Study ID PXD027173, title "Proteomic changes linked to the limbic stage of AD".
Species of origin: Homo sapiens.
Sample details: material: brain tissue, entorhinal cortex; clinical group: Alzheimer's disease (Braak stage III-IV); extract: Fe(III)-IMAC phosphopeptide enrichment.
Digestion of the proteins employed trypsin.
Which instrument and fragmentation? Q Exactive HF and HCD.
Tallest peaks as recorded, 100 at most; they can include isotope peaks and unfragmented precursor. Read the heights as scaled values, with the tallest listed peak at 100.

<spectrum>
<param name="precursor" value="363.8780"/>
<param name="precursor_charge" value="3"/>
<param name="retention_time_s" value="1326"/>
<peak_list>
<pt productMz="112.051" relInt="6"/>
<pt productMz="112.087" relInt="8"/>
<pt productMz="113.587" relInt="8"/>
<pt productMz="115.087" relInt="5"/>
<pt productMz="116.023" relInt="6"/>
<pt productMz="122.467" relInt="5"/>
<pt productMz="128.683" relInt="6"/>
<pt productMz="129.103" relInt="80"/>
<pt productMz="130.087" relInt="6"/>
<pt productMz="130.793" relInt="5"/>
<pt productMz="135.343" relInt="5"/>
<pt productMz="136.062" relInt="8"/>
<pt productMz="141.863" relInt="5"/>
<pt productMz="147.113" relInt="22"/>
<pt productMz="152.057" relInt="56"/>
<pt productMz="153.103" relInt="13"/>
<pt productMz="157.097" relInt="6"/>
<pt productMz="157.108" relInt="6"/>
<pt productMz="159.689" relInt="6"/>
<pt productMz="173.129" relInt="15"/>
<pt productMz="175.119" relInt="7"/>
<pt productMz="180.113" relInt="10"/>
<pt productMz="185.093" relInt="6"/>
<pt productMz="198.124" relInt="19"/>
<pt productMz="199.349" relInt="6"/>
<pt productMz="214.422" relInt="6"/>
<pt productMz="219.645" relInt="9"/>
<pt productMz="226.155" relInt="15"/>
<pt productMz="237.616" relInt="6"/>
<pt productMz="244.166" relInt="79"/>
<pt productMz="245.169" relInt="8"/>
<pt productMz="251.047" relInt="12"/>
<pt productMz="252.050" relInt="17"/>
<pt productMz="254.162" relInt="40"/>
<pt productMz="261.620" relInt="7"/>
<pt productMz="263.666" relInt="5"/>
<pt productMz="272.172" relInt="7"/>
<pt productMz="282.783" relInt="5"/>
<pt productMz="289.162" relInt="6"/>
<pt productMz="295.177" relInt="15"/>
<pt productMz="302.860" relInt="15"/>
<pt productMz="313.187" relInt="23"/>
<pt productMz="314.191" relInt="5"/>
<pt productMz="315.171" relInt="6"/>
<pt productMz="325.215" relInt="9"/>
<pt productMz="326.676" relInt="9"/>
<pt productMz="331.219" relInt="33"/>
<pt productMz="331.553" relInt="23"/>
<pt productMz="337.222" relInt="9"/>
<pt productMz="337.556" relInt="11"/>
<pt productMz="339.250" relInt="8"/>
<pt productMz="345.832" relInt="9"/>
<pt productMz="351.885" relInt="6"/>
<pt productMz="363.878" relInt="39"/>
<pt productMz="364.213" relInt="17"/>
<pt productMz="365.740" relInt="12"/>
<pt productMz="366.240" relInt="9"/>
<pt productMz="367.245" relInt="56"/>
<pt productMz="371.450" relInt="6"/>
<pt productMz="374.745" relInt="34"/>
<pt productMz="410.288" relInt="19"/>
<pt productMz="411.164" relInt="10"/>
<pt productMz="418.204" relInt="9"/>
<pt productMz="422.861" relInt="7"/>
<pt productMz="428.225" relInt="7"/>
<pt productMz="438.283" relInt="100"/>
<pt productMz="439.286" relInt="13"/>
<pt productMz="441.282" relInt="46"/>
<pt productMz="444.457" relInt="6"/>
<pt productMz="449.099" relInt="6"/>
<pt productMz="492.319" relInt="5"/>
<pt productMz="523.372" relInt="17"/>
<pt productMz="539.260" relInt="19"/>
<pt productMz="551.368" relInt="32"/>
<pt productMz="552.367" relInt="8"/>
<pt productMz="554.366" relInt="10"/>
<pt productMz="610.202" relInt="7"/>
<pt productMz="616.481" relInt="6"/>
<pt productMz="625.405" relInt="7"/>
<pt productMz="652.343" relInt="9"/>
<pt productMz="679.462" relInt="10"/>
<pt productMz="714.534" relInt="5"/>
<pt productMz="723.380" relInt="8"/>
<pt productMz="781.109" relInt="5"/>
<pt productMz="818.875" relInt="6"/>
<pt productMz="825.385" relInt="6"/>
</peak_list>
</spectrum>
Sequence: RPIAIKS[Phospho]PK, secure, 99%
PTMs: phosphorylation on S7 | Monoisotopic mass: 1088.6107 Da | Error: +1.3 ppm | Explained intensity: 66% | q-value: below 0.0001 | Observed mass: 1088.612 Da | Residues whose order the peaks leave open: R1-P2
Explained peaks: Imm-R-NH3 (112.087) | y1-H2O (129.103) | y1-NH3 (130.087) | y1 (147.113) | y3-H3PO4²⁺ (157.097) | b3-H2O²⁺ (175.119) | b4²⁺ (219.645) | y2-H2O (226.155) | y2 (244.166) | y2+i (245.169) | b2 (254.162) | y4-NH3²⁺ (261.620) | y3-H3PO4 (313.187) | y3-H3PO4+i (314.191) | y5²⁺ (326.676) | p-H3PO4³⁺ (331.219) | p-H3PO4³⁺+i (331.553) | a3 (339.250) | p³⁺ (363.878) | p³⁺+i (364.213) | b3 (367.245) | b7-H3PO4²⁺ (374.745) | a4 (410.288) | y3 (411.164) | b4 (438.283) | b4+i (439.286) | y4-H3PO4 (441.282) | a5 (523.372) | y4 (539.260) | b5 (551.368) | b5+i (552.367) | y5-H3PO4 (554.366) | y6-H3PO4 (625.405) | y5 (652.343) | b6 (679.462) | y6 (723.380)